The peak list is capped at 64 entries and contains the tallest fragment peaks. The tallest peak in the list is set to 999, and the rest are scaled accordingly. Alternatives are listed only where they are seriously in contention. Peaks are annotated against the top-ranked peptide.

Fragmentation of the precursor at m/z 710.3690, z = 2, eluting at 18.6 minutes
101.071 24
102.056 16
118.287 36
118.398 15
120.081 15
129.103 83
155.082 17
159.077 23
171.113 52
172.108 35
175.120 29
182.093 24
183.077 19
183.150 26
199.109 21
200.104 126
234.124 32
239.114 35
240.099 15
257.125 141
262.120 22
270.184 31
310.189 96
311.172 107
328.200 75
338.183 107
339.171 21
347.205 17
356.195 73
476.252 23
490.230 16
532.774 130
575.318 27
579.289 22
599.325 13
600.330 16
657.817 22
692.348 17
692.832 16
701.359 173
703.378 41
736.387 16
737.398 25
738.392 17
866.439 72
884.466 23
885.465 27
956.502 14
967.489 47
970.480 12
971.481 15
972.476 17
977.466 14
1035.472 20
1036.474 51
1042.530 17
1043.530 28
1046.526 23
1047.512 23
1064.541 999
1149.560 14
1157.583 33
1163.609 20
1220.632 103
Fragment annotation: [(175.120, "y1 +R"), (347.205, "y3 +TA"), (476.252, "y4 +E"), (575.318, "y5 +V"), (703.378, "y6 +Q"), (866.439, "y7 +Y"), (967.489, "y8 +T"), (1064.541, "y9 +P"), (532.774, "y9++"), (1163.609, "y10 +V"), (1220.632, "y11 +G"), (200.104, "b2 +QA"), (257.125, "b3 +G"), (356.195, "b4 +V"), (1046.526, "y9-H2O"), (1047.512, "y9-NH3"), (182.093, "b2-H2O"), (183.077, "b2-NH3"), (239.114, "b3-H2O"), (240.099, "b3-NH3"), (338.183, "b4-H2O"), (339.171, "b4-NH3"), (101.071, "a1"), (172.108, "a2"), (328.200, "a4"), (701.359, "prec-H2O++"), (171.113, "internal PT-CO"), (199.109, "internal PT"), (490.230, "internal PTYQ"), (102.056, "imm(E)")]
Top hit: QAGVPTYQVETAR (0.99)
Chemical formula: C61H98N18O21; Calculated monoisotopic mass: 1418.7154 Da; Mass error: +5.7 ppm; Intensity explained: 73%; Bonds covered: 10 of 12; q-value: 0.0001

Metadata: The sample derives from Desulfofundulus sp. TPOSR. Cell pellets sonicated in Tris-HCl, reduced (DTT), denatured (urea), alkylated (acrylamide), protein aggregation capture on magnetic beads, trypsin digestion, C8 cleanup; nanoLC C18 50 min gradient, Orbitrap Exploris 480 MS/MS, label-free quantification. Experimental condition: strain: TPOSR (DSM 110707); genome: GCF_011393055.1; material: cells; treatment: lactate (20 mM) as electron donor; time: mid-exponential phase. Digestion protease: trypsin. Mass spectrometer Orbitrap Exploris 480, fragmentation HCD.